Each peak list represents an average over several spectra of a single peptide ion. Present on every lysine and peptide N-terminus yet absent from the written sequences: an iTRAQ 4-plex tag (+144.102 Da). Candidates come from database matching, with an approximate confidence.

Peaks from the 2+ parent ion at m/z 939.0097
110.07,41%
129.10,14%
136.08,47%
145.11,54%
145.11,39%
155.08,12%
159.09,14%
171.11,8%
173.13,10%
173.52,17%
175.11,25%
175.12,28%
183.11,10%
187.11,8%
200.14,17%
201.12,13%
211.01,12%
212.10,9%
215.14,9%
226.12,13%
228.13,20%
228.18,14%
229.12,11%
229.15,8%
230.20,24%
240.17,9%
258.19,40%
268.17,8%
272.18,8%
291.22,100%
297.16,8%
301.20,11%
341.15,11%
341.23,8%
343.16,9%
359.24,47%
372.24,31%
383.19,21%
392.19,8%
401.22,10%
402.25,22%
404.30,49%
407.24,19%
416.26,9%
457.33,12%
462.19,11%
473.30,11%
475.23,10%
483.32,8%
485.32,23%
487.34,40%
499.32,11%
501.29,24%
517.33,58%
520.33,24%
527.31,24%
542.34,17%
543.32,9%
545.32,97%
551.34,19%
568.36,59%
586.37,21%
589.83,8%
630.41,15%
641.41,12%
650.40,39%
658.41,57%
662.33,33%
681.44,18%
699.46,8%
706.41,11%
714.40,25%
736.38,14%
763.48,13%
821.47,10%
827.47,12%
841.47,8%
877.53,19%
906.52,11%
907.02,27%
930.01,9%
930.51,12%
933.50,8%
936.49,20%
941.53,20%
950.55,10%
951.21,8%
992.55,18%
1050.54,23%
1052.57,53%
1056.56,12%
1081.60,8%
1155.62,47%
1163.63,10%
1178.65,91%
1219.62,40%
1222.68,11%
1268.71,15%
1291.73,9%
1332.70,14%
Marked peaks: 136.08 = immonium Y, 145.11 = tag ion, 159.09 = immonium W, 230.20 = a1, 258.19 = b1, 291.22 = y1, 341.23 = b2-H2O, 343.16 = internal DNI, 359.24 = b2, 401.22 = internal TWI, 404.30 = y2, 487.34 = y3-CH4SO, 517.33 = a3, 527.31 = b3-H2O, 545.32 = b3, 551.34 = y3, 630.41 = a4, 650.40 = y4-CH4SO, 658.41 = b4, 714.40 = y4, 763.48 = y5-CH4SO, 821.47 = b5, 877.53 = y6-CH4SO, 907.02 = parent-CH4SO^2, 930.01 = parent-H2O^2, 930.51 = parent-NH3^2, 936.49 = b6, 941.53 = y6, 992.55 = y7-CH4SO, 1050.54 = b7, 1056.56 = y7, 1155.62 = y8-CH4SO, 1163.63 = b8, 1219.62 = y8, 1268.71 = y9-CH4SO, 1332.70 = y9
Candidates:
#1 LTWIYDNIYM(ox)IK | confident
Modifications: oxidation on M10
Theoretical neutral mass: 1876.0048 Da
Matched intensity: 50%
Bonds covered: 11 of 11
Residues whose order the peaks leave open: none

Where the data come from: Taxon: Plasmodium falciparum. Precursor fragmentation: HCD.